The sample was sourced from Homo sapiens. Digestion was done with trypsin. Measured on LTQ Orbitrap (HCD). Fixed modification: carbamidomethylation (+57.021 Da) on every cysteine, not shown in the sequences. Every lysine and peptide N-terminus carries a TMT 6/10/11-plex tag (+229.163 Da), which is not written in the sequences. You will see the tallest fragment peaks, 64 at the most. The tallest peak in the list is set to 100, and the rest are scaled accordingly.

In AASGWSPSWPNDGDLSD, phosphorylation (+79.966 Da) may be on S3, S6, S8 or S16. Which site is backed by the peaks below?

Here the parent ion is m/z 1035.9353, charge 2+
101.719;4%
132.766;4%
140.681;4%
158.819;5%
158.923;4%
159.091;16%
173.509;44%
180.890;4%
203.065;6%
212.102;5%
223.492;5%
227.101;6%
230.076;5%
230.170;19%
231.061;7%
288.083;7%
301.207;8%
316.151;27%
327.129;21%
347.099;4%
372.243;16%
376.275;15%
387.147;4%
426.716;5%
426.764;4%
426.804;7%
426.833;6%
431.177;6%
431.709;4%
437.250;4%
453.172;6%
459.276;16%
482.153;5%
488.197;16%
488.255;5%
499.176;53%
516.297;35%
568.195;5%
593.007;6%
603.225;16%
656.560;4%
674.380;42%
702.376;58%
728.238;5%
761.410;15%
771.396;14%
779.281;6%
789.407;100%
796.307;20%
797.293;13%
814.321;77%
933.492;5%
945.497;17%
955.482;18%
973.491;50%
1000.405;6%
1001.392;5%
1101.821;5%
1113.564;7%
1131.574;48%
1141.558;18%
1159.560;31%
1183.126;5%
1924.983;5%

Agreement with b8 at 973.491 and b9 at 1159.560 is found for S16 but not for S8. b6 at 789.407, b8 at 973.491 and b9 at 1159.560: consistent with S16, not with S6. The ion evidence from b5 at 702.376, b6 at 789.407 and b8 at 973.491 matches a modified S16 and not a modification on S3. The modification sits at S16, so the peptide is AASGWSPSWPNDGDLS[+79.9663]D.

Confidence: 0.99
What each peak is: b1 at 301.207; b2 at 372.243; b3 at 459.276; b4 at 516.297; b5 at 702.376; b6 at 789.407; b8 at 973.491; b9 at 1159.560; y2-H3PO4 at 203.065; y3-H3PO4 at 316.151; y4-H3PO4 at 431.177; y5-H3PO4 at 488.197; y6-H3PO4 at 603.225; y8-H3PO4 at 814.321; y9-H3PO4 at 1000.405; b6-H2O at 771.396; b8-H2O at 955.482; b9-H2O at 1141.558; a5 at 674.380; a6 at 761.410; a8 at 945.497; a9 at 1131.574; int(PN) at 212.102; int(ND) at 230.076; int(DGD) at 288.083; int(PND) at 327.129; int(PNDGD) at 499.176; Imm-W at 159.091; cleaved tag at 230.170